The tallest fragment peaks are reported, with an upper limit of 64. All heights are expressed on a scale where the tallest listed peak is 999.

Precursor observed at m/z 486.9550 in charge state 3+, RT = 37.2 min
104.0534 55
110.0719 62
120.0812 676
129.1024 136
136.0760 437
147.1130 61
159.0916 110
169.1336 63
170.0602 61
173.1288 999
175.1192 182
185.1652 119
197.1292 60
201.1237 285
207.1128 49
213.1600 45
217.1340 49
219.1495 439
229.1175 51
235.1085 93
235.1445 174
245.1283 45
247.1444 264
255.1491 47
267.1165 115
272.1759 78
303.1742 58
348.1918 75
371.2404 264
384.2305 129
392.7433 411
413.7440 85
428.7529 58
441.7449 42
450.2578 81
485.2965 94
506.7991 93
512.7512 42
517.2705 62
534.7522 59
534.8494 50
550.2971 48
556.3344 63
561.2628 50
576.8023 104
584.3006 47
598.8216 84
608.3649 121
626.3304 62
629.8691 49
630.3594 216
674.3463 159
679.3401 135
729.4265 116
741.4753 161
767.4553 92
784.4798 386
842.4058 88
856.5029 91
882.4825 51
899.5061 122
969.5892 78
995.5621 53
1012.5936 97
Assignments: 175.1192 -> y1+; 784.4798 -> y6+; 392.7433 -> y6++; 899.5061 -> y7+; 450.2578 -> y7++; 1012.5936 -> y8+; 506.7991 -> y8++; 556.3344 -> y9++; 629.8691 -> y10++; 201.1237 -> b2+; 348.1918 -> b3+; 767.4553 -> y6-NH3+; 384.2305 -> y6-NH3++; 882.4825 -> y7-NH3+; 441.7449 -> y7-NH3++; 995.5621 -> y8-NH3+; 173.1288 -> a2+; 185.1652 -> internal VI-CO; 213.1600 -> internal VI; 219.1495 -> internal FV-CO; 229.1175 -> internal ID; 247.1444 -> internal FV; 120.0812 -> imm F
Sequences that fit:
1. SLFVIDPNK[+43.0058]KVR - 0.50
2. SLFVIDPNKK[+43.0058]VR - 0.40
These differ only in where the modification sits.
Observed mass: 1457.843 Da

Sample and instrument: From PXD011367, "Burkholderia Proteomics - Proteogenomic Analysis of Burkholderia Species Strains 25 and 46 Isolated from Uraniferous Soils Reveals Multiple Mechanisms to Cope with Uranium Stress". The sample originates from Burkholderia sp. H5.7(2011). Recorded for this sample: strain: SRS-46; genome: SAMN08567954; material: cells; treatment: uranyl nitrate; dose: 1000 µM uranium; time: 1 day; medium: 4 M medium with 0.04% yeast extract. The enzyme used for digestion was trypsin. Instrument of acquisition: Q Exactive.